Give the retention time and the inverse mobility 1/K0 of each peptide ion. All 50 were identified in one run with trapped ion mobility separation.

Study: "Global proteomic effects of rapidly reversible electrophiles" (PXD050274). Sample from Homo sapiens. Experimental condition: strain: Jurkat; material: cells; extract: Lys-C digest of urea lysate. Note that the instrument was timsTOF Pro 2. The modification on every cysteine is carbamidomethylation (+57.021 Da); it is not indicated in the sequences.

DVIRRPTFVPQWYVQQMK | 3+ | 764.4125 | 36.9 min | 0.911
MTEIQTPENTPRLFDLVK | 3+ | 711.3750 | 38.9 min | 0.889
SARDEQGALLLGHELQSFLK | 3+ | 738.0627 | 42.9 min | 1.005
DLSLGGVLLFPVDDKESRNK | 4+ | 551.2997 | 42.4 min | 0.824
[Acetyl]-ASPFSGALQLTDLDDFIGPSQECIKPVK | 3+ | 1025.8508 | 51.8 min | 1.127
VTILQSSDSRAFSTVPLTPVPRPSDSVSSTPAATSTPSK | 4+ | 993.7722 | 35.4 min | 1.169
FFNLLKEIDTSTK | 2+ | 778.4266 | 40.3 min | 1.043
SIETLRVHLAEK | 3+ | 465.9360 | 25.6 min | 0.744
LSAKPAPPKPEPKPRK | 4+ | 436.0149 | 13.5 min | 0.792
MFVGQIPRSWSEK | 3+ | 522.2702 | 32.3 min | 0.816
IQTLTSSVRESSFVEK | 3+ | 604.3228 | 28.0 min | 0.852
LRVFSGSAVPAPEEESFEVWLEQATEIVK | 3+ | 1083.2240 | 53.0 min | 1.061
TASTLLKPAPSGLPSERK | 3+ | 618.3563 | 24.2 min | 0.937
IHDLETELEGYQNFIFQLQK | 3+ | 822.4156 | 48.2 min | 0.914
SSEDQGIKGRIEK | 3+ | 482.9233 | 16.4 min | 0.745
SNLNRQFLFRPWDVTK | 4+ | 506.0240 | 35.6 min | 0.808
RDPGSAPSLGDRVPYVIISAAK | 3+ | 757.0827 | 35.0 min | 0.925
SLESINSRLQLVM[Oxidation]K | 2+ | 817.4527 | 30.7 min | 1.074
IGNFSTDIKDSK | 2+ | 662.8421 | 23.7 min | 0.959
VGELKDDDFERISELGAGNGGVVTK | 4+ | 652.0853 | 33.4 min | 0.900
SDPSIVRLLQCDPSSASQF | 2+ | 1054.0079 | 41.9 min | 1.153
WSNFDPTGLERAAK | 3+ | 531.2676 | 32.3 min | 0.831
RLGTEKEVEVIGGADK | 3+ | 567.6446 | 22.5 min | 0.834
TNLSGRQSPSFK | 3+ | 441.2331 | 18.9 min | 0.709
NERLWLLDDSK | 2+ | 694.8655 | 34.2 min | 0.971
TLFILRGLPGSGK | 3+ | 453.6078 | 37.8 min | 0.764
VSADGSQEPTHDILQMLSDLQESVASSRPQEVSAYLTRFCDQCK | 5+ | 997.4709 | 52.9 min | 1.071
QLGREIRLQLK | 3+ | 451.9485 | 26.0 min | 0.719
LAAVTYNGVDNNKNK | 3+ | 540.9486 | 21.0 min | 0.802
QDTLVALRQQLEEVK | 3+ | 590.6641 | 36.4 min | 0.865
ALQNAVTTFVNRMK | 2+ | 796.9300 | 36.5 min | 1.075
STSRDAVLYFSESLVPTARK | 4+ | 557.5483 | 36.8 min | 0.820
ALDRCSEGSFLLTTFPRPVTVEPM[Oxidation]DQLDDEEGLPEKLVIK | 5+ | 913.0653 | 42.8 min | 1.087
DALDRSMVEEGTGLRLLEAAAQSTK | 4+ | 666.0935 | 42.3 min | 0.893
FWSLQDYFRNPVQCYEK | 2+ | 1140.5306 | 43.2 min | 1.233
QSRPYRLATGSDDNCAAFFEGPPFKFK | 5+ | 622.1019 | 35.8 min | 0.918
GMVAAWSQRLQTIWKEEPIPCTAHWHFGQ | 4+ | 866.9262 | 44.4 min | 1.044
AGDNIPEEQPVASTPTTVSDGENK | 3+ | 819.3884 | 26.4 min | 0.905
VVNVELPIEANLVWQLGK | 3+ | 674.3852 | 50.1 min | 0.924
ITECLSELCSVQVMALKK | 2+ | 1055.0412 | 37.2 min | 1.250
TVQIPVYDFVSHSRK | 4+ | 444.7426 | 33.3 min | 0.711
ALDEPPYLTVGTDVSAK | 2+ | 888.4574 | 35.8 min | 1.078
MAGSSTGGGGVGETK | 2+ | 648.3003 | 22.2 min | 0.907
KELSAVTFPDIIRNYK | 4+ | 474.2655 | 35.5 min | 0.799
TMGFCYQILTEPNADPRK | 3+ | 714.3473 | 36.0 min | 0.942
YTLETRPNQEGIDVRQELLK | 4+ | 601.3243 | 31.3 min | 0.886
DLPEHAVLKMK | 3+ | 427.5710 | 25.1 min | 0.714
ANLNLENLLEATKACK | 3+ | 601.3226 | 39.1 min | 0.858
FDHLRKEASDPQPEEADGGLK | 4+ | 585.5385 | 20.4 min | 0.846
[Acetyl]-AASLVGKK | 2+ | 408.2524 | 22.5 min | 0.741